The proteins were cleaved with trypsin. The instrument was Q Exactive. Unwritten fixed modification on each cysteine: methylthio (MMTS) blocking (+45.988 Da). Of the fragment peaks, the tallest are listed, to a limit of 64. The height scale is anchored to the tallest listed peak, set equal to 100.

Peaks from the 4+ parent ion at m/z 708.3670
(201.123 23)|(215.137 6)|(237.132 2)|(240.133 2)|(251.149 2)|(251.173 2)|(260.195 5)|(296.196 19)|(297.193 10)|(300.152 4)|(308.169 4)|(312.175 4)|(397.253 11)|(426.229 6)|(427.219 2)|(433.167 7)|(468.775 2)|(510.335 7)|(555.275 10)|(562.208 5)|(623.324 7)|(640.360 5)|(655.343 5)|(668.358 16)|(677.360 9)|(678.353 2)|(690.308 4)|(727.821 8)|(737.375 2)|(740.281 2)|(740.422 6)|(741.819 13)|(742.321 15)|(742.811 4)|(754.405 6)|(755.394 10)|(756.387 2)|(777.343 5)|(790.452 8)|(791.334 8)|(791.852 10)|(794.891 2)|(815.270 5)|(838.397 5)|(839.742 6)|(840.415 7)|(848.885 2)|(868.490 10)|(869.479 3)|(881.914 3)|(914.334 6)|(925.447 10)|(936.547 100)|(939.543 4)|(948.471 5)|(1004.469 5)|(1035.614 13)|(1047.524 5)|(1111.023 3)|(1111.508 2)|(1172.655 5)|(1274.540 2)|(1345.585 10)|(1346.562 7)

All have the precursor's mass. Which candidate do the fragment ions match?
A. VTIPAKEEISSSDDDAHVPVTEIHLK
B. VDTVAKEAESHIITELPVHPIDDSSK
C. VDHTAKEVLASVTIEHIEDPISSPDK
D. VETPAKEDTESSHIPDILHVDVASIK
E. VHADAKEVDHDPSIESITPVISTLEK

A. b and y ions matched: 15 for A, 1 for B, 1 for C, 5 for D and 2 for E.

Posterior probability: 0.99
Peaks accounted for: y8 at 936.55, b2 at 201.12, b3-H2O at 296.20, int PAKEEI at 668.36, y9 at 1035.61, y3 at 397.25, b8 at 868.49, int PAKEE at 555.28, y17^2 at 925.45, int PVTEIH at 677.36, y4 at 510.34, int TI at 215.14, y23^3 at 839.74, b8-NH3^2 at 426.23, y6 at 740.42, y2 at 260.20, y10 at 1172.66, y15^2 at 838.40, int AHV at 308.17, y16^2 at 881.91, y20^2 at 1111.02, y13^2 at 737.38, int IH at 251.15, int HV at 237.13, y8^2 at 468.78, y14^2 at 794.89